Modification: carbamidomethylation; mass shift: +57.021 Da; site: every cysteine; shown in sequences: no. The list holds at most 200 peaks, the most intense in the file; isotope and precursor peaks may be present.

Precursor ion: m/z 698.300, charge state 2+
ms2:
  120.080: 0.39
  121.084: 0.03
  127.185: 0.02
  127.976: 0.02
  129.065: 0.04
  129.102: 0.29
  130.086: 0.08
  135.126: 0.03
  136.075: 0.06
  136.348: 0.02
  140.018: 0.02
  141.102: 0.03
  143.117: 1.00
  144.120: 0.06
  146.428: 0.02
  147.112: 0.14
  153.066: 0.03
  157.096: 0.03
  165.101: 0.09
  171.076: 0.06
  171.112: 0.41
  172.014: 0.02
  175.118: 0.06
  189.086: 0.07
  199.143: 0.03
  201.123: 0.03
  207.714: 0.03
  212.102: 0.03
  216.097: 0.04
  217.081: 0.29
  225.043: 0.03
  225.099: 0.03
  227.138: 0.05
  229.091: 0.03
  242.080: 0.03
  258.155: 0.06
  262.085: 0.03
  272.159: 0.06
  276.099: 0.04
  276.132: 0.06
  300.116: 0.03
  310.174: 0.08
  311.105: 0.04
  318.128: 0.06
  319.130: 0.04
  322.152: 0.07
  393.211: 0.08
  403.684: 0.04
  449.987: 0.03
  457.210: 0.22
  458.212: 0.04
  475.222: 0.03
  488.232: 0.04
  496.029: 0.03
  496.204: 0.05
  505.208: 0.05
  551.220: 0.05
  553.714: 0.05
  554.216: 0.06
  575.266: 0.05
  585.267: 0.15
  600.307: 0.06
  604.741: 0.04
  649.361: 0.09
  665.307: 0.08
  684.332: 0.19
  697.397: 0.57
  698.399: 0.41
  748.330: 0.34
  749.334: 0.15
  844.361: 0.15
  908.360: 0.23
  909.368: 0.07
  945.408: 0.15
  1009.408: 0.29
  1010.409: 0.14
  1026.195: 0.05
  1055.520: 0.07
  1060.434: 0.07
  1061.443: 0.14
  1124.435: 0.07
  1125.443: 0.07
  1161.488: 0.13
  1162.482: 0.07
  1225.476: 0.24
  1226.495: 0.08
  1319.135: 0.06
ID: GITDTCYQM[Oxidation]YK
Reliability: 99%
Molecular formula: C59H90N14O21S2; Monoisotopic mass: 1394.5846 Da; Share of listed intensity explained: 63%; Bond coverage: 9 of 10; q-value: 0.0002; Protein: Endoplasmic reticulum mannosyl-oligosaccharide 1,2-alpha-mannosidase (MNS1, P32906); Observed mass: 1394.585 Da; Order taken from the database: G1-I2
Peak identities:
m/z 129.102: y_1-18
m/z 130.086: y_1-17
m/z 136.075: Y immonium
m/z 143.117: a_2
m/z 144.120: a_2 13C
m/z 147.112: y_1
m/z 171.112: b_2
m/z 189.086: int. TD-28
m/z 217.081: int. TD
m/z 262.085: int. TC
m/z 272.159: b_3
m/z 276.099: int. QM[Oxidation]
m/z 300.116: int. TDT-18
m/z 310.174: y_2
m/z 311.105: int. M[Oxidation]Y
m/z 318.128: int. TDT
m/z 393.211: y_3-64
m/z 457.210: y_3
m/z 458.212: y_3 13C
m/z 488.232: b_5
m/z 496.204: y_7-18(2+)
m/z 505.208: y_7(2+)
m/z 553.714: y_8-18(2+)
m/z 554.216: y_8-18(2+) 13C
m/z 585.267: y_4
m/z 684.332: y_5-64
m/z 748.330: y_5
m/z 749.334: y_5 13C
m/z 844.361: y_6-64
m/z 908.360: y_6
m/z 909.368: y_6 13C
m/z 945.408: y_7-64
m/z 1009.408: y_7
m/z 1010.409: y_7 13C
m/z 1060.434: y_8-64
m/z 1124.435: y_8
m/z 1125.443: y_8 13C
m/z 1161.488: y_9-64
m/z 1162.482: y_9-64 13C
m/z 1225.476: y_9

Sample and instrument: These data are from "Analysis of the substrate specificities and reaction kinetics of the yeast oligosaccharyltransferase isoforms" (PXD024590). Sample origin: Saccharomyces cerevisiae. The sample: strain: BY4742 derivative; material: purified oligosaccharyltransferase complex; genotype: OST3 complex only (ost6 deletion, OST3 overexpression, OST4-1D4 tag); extract: tryptic peptides, EndoH deglycosylated. The peptides result from digestion with trypsin. Data were collected with HCD fragmentation on Q Exactive.